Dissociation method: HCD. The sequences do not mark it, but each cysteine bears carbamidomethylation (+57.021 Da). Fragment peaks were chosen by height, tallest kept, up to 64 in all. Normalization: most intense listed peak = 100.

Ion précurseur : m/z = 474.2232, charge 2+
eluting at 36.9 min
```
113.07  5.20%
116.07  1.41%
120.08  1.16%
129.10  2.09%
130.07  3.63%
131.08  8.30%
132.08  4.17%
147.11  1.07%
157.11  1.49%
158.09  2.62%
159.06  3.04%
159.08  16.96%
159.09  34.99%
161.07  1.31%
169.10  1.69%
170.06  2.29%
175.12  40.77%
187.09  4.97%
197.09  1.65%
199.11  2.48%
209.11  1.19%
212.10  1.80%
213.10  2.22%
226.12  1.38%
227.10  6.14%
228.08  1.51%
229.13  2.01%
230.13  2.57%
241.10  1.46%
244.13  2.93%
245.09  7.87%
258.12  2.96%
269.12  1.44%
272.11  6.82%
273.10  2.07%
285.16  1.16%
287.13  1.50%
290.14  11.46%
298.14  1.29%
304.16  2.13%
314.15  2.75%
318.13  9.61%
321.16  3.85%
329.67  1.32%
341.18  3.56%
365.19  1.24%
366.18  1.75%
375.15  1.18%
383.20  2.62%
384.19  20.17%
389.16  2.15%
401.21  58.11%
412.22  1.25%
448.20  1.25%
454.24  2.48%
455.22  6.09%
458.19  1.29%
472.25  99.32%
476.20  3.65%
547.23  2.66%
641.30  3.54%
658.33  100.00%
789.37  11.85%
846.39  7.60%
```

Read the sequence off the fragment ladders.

Given a precursor m/z of 474.2232 and a charge of 2+, the neutral mass equals 946.432 Da.

For the y series, read from the C-terminus and start from water plus a proton (19.018):
y1 175.12: +156.10 = R
y2 304.16: +129.04 = E
y3 401.21: +97.05 = P
y4 472.25: +71.04 = A
y5 658.33: +186.08 = W
y6 789.37: +131.04 = M
y7 846.39: +57.02 = G
Remainder from the last y ion to MH+: 101.05 = T

b series from the N-terminal end, starting value H+ (1.007):
b2 159.08: +158.07 = tentatively A + S, or G + T, order unknown
b4 476.20: +317.12 = tentatively M + W, order unknown
b5 547.23: +71.03 = A
The last b ion falls 382.20 short of MH+ minus water, which corresponds to residues not identified by this step

Spectrum assigned to TGMWAPER (calc. 946.433 Da).

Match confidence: 99%
Labelled peaks: 658.33 is y5; 472.25 is y4; 401.21 is y3; 175.12 is y1; 159.09 is imm(W); 384.19 is y3-NH3; 159.08 is b2; 789.37 is y6; 318.13 is int. MW; 131.08 is a2; 846.39 is y7; 272.11 is b3-H2O; 227.10 is int. PE; 455.22 is y4-NH3; 321.16 is y5-NH3 2+; 476.20 is b4; 641.30 is y5-NH3; 258.12 is int. WA; 547.23 is b5; 383.20 is y3-H2O; 158.09 is y1-NH3; 230.13 is int. WA-CO; 199.11 is int. PE-CO; 454.24 is y4-H2O; 389.16 is int. MWA; 304.16 is y2; 169.10 is int. AP; 287.13 is y2-NH3; 157.11 is y1-H2O; 329.67 is y5 2+; 458.19 is b4-H2O; 298.14 is int. APE; 448.20 is a4; 375.15 is int. GMW